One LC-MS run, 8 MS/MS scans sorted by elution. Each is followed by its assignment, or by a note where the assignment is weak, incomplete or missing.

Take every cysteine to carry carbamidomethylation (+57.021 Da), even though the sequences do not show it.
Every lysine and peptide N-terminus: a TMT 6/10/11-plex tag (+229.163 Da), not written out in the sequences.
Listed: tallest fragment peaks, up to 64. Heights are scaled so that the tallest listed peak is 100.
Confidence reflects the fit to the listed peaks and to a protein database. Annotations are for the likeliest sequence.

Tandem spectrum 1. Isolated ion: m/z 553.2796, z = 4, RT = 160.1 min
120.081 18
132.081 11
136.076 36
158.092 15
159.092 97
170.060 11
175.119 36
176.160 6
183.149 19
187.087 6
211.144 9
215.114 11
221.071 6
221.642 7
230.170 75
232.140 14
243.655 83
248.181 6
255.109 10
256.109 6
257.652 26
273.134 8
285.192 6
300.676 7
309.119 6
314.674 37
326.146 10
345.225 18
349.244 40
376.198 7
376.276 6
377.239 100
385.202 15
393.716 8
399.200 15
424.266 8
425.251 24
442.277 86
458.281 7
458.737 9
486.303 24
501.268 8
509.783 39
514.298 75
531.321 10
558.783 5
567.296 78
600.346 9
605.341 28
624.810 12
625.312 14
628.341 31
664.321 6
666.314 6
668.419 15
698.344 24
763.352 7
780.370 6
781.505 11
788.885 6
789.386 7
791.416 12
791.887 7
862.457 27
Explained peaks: 120.081 -> imm(F) | 136.076 -> imm(Y) | 158.092 -> y_1-NH3 | 159.092 -> imm(W) | 175.119 -> y_1 | 183.149 -> int. PL-CO | 211.144 -> int. PL | 215.114 -> y_2-NH3 | 221.642 -> y_4^2 | 230.170 -> cleaved tag | 232.140 -> y_2 | 257.652 -> b_2^2 | 314.674 -> b_3^2 | 345.225 -> y_3 | 349.244 -> a_1 | 377.239 -> b_1 | 399.200 -> b_4-NH3^2 | 424.266 -> y_4-H2O | 425.251 -> y_4-NH3 | 442.277 -> y_4 | 486.303 -> a_2 | 501.268 -> y_8-NH3^2 | 509.783 -> y_8^2 | 514.298 -> b_2 | 558.783 -> y_9-NH3^2 | 567.296 -> y_9^2 | 600.346 -> a_3 | 605.341 -> y_5 | 624.810 -> y_10^2 | 625.312 -> y_10^2 13C | 628.341 -> b_3 | 698.344 -> y_11^2 | 791.416 -> y_6 | 862.457 -> y_7
Rank 1: FHNWFDDRAWYPLGR picked at isotope +1
Probability: 99%
Matched intensity: 78%
From protein: Dolichyl-diphosphooligosaccharide--protein glycosyltransferase subunit STT3A (STT3A, P46977)
Residues: 68-82

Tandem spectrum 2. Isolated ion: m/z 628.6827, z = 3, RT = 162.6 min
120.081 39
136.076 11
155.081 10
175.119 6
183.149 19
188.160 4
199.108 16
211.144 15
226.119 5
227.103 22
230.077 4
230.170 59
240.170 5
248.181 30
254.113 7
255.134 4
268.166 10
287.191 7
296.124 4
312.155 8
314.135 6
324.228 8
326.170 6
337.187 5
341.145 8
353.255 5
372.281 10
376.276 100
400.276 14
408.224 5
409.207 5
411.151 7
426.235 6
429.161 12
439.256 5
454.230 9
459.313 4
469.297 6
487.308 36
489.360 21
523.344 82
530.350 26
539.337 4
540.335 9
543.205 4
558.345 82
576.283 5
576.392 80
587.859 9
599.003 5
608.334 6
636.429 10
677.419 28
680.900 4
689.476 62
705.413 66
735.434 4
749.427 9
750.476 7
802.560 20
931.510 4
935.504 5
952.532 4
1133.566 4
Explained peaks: 120.081 -> imm(F) | 199.108 -> int. PE-CO | 227.103 -> int. PE | 230.077 -> int. DN | 230.170 -> cleaved tag | 287.191 -> b_1 | 296.124 -> int. PES-H2O | 314.135 -> int. PES | 372.281 -> a_2 | 376.276 -> y_1 | 400.276 -> b_2 | 429.161 -> int. PESD | 459.313 -> a_3 | 469.297 -> b_3-H2O | 487.308 -> b_3 | 523.344 -> y_2 | 530.350 -> a_4 | 540.335 -> b_4-H2O | 543.205 -> int. PESDN | 558.345 -> b_4 | 636.429 -> y_3 | 677.419 -> a_5 | 705.413 -> b_5 | 750.476 -> y_4 | 931.510 -> b_7 | 935.504 -> y_6-NH3 | 952.532 -> y_6 | 1133.566 -> b_9
Rank 1: GISAFPESDNLFK picked at isotope +1
Probability: 99%
Matched intensity: 61%
From protein: Ubiquitin-conjugating enzyme E2 C (UBE2C, O00762)
Residues: 49-61

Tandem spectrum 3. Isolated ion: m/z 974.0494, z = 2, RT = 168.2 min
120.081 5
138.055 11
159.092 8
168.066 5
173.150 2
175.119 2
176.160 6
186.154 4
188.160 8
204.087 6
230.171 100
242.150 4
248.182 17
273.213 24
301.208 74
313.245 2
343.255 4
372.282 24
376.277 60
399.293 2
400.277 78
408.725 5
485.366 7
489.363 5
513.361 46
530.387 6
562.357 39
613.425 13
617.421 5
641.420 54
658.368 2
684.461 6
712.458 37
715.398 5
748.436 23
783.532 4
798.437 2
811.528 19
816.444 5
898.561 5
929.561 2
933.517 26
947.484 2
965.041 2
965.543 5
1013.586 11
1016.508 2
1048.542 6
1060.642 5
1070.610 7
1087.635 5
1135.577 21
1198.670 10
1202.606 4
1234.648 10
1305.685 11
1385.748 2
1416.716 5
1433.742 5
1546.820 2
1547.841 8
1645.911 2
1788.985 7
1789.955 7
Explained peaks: 159.092 -> imm(W) | 230.171 -> cleaved tag | 242.150 -> int. LQ | 273.213 -> a_1 | 301.208 -> b_1 | 372.282 -> a_2 | 376.277 -> y_1 | 400.277 -> b_2 | 485.366 -> a_3 | 513.361 -> b_3 | 562.357 -> y_2 | 613.425 -> a_4 | 641.420 -> b_4 | 684.461 -> a_5 | 712.458 -> b_5 | 748.436 -> y_3 | 783.532 -> a_6 | 811.528 -> b_6 | 898.561 -> b_7 | 933.517 -> y_5 | 965.041 -> prec-NH3^2 | 965.543 -> prec-NH3^2 13C | 1013.586 -> b_8 | 1048.542 -> y_6 | 1070.610 -> b_9 | 1135.577 -> y_7 | 1198.670 -> b_10 | 1234.648 -> y_8 | 1305.685 -> y_9 | 1416.716 -> y_10-NH3 | 1433.742 -> y_10 | 1546.820 -> y_11
Rank 1: AVLQAVSDGQWWK picked at isotope +1
Probability: 99%
Matched intensity: 83%
From protein: NBAS subunit of NRZ tethering complex (NBAS, A2RRP1)
Residues: 1427-1439

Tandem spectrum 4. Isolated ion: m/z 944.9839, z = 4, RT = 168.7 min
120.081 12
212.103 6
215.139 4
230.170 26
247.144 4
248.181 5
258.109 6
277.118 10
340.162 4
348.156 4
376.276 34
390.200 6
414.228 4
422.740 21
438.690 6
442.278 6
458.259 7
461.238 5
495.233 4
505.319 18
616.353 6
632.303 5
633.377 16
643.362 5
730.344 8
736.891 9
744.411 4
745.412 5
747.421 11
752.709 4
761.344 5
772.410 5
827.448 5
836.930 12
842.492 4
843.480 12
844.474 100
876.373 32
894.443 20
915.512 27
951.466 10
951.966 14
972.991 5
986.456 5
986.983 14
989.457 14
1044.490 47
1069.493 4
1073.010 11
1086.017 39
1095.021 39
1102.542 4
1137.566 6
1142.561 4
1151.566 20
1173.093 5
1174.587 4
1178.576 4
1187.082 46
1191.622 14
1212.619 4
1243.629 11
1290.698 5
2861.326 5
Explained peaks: 120.081 -> imm(F) | 212.103 -> int. PN | 215.139 -> int. IT | 230.170 -> cleaved tag | 247.144 -> int. VF | 258.109 -> int. QE | 277.118 -> int. FE | 340.162 -> int. PNQ | 348.156 -> int. FEA | 376.276 -> y_1 | 390.200 -> b_1 | 414.228 -> y_5-NH3^2 | 422.740 -> y_5^2 | 442.278 -> int. TLRA | 458.259 -> y_6^2 | 461.238 -> b_2 | 505.319 -> y_2 | 616.353 -> y_3-NH3 | 632.303 -> b_4 | 633.377 -> y_3 | 736.891 -> b_11^2 | 747.421 -> y_4 | 761.344 -> b_5 | 772.410 -> b_12^2 | 827.448 -> y_5-NH3 | 836.930 -> b_13^2 | 844.474 -> y_5 | 876.373 -> b_6 | 894.443 -> b_14^2 | 915.512 -> y_6 | 951.466 -> b_15^2 | 951.966 -> b_15^2 13C | 986.983 -> b_16^2 | 989.457 -> b_7 | 1044.490 -> b_17^2 | 1086.017 -> b_18-H2O^2 | 1095.021 -> b_18^2 | 1102.542 -> b_8 | 1142.561 -> b_19-H2O^2 | 1151.566 -> b_19^2 | 1174.587 -> y_8-NH3 | 1178.576 -> b_20-NH3^2 | 1187.082 -> b_20^2 | 1191.622 -> y_8 | 1243.629 -> b_21^2 | 1290.698 -> y_9
Rank 1: CAGNEDIITLRAEDNADTLALVFEAPNQEK picked at isotope +1
Probability: 99%
Matched intensity: 87%
From protein: Proliferating cell nuclear antigen (PCNA, P12004)
Residues: 81-110

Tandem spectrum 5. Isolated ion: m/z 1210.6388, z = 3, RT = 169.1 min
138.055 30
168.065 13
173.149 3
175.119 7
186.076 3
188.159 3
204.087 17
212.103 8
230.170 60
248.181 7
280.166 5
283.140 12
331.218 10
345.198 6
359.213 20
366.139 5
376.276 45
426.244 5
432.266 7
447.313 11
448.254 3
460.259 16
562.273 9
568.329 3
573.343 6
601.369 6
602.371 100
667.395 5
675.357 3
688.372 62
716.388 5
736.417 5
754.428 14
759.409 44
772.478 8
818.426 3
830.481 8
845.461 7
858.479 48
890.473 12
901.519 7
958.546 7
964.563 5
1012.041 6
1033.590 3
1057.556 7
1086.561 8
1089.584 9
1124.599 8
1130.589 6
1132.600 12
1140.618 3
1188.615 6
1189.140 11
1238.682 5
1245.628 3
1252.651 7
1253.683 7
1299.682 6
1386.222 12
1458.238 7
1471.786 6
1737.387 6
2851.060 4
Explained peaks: 212.103 -> int. PN | 230.170 -> cleaved tag | 283.140 -> int. PNA | 331.218 -> a_1 | 359.213 -> b_1 | 376.276 -> y_1 | 432.266 -> a_2 | 460.259 -> b_2 | 573.343 -> b_3 | 602.371 -> y_3 | 688.372 -> b_4 | 759.409 -> b_5 | 772.478 -> y_5 | 830.481 -> a_6 | 858.479 -> b_6 | 890.473 -> b_15^2 | 901.519 -> y_6 | 1089.584 -> y_8 | 1132.600 -> b_19^2 | 1140.618 -> b_9 | 1188.615 -> y_19^2 | 1189.140 -> b_20^2 | 1252.651 -> y_9 | 1253.683 -> b_10 | 1386.222 -> y_23^2
Rank 1: ETIDAVPNAIPGRTDIELEIYGMEGIPEK picked at isotope +1
Probability: 99%
Matched intensity: 67%
From protein: BUB3-interacting and GLEBS motif-containing protein ZNF207 (ZNF207, O43670)
Residues: 60-88

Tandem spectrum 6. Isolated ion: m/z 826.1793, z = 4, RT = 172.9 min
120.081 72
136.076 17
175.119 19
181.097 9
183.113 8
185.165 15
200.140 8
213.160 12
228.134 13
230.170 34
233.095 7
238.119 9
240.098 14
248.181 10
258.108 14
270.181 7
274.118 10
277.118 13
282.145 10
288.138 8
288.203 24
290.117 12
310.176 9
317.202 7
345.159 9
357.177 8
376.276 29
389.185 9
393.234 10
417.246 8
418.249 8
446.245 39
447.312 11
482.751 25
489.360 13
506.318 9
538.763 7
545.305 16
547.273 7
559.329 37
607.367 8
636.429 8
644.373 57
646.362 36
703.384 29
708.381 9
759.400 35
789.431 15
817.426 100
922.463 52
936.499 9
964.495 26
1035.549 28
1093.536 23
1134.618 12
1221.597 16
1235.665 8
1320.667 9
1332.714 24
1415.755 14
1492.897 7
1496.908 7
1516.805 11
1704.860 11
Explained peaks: 120.081 -> imm(F) | 136.076 -> imm(Y) | 175.119 -> y_1 | 185.165 -> int. VI-CO | 200.140 -> int. QV-CO | 213.160 -> int. VI | 228.134 -> int. QV | 230.170 -> cleaved tag | 240.098 -> int. EQ-H2O | 258.108 -> int. EQ | 270.181 -> int. IVG | 277.118 -> int. FE | 288.138 -> int. VGM | 288.203 -> y_2 | 317.202 -> b_1 | 357.177 -> int. EQV | 417.246 -> y_3 | 418.249 -> a_2 | 446.245 -> b_2 | 545.305 -> y_4 | 559.329 -> b_3 | 644.373 -> y_5 | 646.362 -> b_4 | 703.384 -> b_5 | 708.381 -> y_12-H2O^2 | 759.400 -> y_6 | 789.431 -> a_6 | 817.426 -> b_6 | 922.463 -> y_7 | 936.499 -> a_7 | 964.495 -> b_7 | 1035.549 -> y_8 | 1093.536 -> b_8 | 1134.618 -> y_9 | 1221.597 -> b_9 | 1235.665 -> y_10 | 1320.667 -> b_10 | 1332.714 -> y_11 | 1516.805 -> y_13-CH4SO | 1704.860 -> y_15-CH4SO
Rank 1: SELSGNFEQVIVGMM[Oxidation]TPTVLYDVQELR picked at isotope +1
Probability: 50%
Alternatives: SELSGNFEQVIVGM[Oxidation]MTPTVLYDVQELR picked at isotope +1, probability 40%
From protein: Annexin A4 (ANXA4, P09525)
Residues: 70-96

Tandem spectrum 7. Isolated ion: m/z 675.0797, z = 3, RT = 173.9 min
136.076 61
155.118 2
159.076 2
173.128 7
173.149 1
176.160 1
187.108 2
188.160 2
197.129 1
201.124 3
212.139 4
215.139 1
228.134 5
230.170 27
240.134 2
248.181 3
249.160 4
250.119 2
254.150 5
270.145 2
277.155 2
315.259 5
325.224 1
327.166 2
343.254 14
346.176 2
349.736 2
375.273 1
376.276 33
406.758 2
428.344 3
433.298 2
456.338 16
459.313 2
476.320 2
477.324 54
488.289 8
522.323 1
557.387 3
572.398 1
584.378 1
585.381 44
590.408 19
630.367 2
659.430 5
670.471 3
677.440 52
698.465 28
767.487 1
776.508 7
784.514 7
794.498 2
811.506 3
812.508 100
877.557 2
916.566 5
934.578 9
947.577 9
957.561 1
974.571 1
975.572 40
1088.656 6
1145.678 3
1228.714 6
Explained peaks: 136.076 -> imm(Y) | 159.076 -> int. GT | 173.128 -> int. TV-CO | 187.108 -> int. VS | 197.129 -> int. LT-H2O | 201.124 -> int. TV | 215.139 -> int. LT | 228.134 -> int. LN | 230.170 -> cleaved tag | 249.160 -> int. YL-CO | 277.155 -> int. YL | 315.259 -> a_1 | 343.254 -> b_1 | 376.276 -> y_1 | 428.344 -> a_2 | 456.338 -> b_2 | 459.313 -> y_2-H2O | 477.324 -> y_2 | 557.387 -> a_3 | 572.398 -> y_3-H2O | 585.381 -> b_3 | 590.408 -> y_3 | 659.430 -> y_4-H2O | 670.471 -> a_4 | 677.440 -> y_4 | 698.465 -> b_4 | 776.508 -> y_5 | 784.514 -> a_5 | 794.498 -> b_5-H2O | 812.508 -> b_5 | 877.557 -> y_6 | 916.566 -> y_7-H2O | 934.578 -> y_7 | 947.577 -> a_6 | 957.561 -> b_6-H2O | 975.572 -> b_6 | 1088.656 -> b_7 | 1145.678 -> b_8 | 1228.714 -> b_9-H2O
Rank 1: LIELNYLGTVSLTK picked at isotope +1
Probability: 99%
Matched intensity: 91%
From protein: Dehydrogenase/reductase SDR family member 7 (DHRS7, Q9Y394)
Residues: 158-171

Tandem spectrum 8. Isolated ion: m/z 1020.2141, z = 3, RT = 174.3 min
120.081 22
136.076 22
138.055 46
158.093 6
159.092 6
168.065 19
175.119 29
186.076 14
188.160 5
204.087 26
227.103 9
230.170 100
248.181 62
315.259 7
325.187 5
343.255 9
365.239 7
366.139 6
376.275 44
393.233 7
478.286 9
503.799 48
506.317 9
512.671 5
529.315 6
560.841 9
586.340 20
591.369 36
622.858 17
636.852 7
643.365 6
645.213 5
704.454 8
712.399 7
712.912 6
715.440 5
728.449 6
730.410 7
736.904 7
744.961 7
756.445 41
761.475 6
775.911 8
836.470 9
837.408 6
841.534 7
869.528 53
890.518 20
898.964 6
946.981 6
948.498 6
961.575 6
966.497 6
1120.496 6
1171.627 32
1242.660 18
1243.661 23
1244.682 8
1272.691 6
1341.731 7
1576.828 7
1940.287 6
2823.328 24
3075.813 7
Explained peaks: 120.081 -> imm(F) | 158.093 -> y_1-NH3 | 159.092 -> imm(W) | 175.119 -> y_1 | 230.170 -> cleaved tag | 315.259 -> a_1 | 343.255 -> b_1 | 503.799 -> b_7^2 | 586.340 -> b_3 | 643.365 -> b_4 | 728.449 -> a_5 | 756.445 -> b_5 | 775.911 -> b_12-H2O^2 | 841.534 -> a_6 | 869.528 -> b_6 | 1171.627 -> y_10 | 1242.660 -> y_11 | 1243.661 -> y_11 13C | 1341.731 -> y_12
Rank 1: LQDGLLHITTCSFVAPWNSLSLAQR picked at isotope +2
Probability: 90%
Matched intensity: 45%
From protein: Metalloproteinase inhibitor 1 (TIMP1, P01033)
Residues: 112-136

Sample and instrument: The sample originates from Homo sapiens. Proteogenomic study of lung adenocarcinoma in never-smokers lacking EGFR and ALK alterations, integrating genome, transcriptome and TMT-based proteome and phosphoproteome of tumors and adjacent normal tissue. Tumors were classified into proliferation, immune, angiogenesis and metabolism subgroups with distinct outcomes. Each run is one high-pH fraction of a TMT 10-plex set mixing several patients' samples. The sample was digested using trypsin. Recorded with HCD fragmentation (instrument: Q Exactive).